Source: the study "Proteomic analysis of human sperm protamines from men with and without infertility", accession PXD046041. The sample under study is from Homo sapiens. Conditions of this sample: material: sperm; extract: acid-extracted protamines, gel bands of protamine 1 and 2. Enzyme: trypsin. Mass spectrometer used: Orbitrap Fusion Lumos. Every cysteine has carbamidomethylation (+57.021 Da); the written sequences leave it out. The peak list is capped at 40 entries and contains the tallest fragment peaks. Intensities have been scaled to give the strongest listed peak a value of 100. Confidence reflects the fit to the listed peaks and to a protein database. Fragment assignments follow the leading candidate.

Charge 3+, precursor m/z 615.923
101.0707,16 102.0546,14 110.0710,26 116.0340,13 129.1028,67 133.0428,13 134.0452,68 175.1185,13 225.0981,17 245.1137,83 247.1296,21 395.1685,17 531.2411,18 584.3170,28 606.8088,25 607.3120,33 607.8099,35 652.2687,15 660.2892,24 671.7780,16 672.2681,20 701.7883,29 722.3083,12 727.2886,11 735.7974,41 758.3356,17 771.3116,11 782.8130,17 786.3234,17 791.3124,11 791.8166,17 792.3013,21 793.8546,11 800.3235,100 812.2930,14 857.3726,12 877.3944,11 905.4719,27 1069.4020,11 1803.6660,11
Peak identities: 134.0452 (y1); 247.1296 (y2); 531.2411 (b5); 660.2892 (b6); 671.7780 (b11++); 735.7974 (b12++); 800.3235 (b13++); 116.0340 (y1-H2O); 771.3116 (b7-NH3); 727.2886 (b12-NH3++); 791.3124 (b13-H2O++); 791.8166 (b13-NH3++); 395.1685 (int QEH); 101.0707 (Imm-Q); 102.0546 (Imm-E); 110.0710 (Imm-H); 133.0428 (Imm-C(cam))
Best candidate: SDKAEEQCQEHQELD (prob. 90%)
Calculated mass: 1844.7483 Da
Backbone bonds with an ion: 6 of 14
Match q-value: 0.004
From protein: A-kinase anchor protein 4 (AKAP4, Q5JQC9)
Position in protein: 670-684
Observed mass: 1844.747 Da
Termini: one end was not made by the enzyme